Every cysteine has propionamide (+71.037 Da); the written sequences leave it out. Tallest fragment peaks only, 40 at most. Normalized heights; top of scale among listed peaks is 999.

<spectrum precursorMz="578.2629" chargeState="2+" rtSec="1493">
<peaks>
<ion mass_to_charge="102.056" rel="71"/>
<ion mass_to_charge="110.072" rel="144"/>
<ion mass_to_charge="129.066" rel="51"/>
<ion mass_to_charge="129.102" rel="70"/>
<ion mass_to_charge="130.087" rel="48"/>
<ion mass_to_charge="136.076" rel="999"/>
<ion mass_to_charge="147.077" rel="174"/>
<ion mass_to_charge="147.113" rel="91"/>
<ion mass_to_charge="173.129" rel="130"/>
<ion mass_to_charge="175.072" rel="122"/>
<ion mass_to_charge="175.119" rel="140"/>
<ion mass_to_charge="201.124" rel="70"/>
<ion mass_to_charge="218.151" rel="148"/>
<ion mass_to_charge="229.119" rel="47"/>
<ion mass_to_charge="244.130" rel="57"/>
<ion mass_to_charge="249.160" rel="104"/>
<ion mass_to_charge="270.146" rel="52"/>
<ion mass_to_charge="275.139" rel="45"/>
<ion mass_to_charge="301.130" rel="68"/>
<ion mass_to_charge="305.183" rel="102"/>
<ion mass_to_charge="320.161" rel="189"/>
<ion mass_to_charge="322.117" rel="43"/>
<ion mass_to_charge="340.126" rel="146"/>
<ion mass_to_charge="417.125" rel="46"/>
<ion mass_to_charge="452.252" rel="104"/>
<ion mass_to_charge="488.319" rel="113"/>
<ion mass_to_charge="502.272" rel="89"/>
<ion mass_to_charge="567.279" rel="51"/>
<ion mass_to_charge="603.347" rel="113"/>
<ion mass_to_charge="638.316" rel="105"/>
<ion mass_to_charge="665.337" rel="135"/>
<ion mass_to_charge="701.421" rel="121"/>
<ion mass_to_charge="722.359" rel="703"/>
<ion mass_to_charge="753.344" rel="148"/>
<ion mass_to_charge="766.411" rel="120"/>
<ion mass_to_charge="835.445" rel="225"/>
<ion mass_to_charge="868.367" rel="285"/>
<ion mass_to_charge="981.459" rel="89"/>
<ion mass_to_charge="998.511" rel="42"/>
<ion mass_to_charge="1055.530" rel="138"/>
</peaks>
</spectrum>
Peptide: SSLDDADFSAK
How sure: 99%
Matched intensity: 30% | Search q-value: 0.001 | Neutral mass: 1154.511 Da | Order taken from the database: none
Peak assignments:
129.102 y1-H2O
130.087 y1-NH3
147.077 a2
147.113 y1
175.072 b2
201.124 y2-NH3
218.151 y2
270.146 b3-H2O
275.139 y5-H2O++
305.183 y3
417.125 internal-DDAD
452.252 y4
567.279 y5
638.316 y6
753.344 y7
868.367 y8
981.459 y9

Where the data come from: Protease: trypsin. The instrument used was Q Exactive.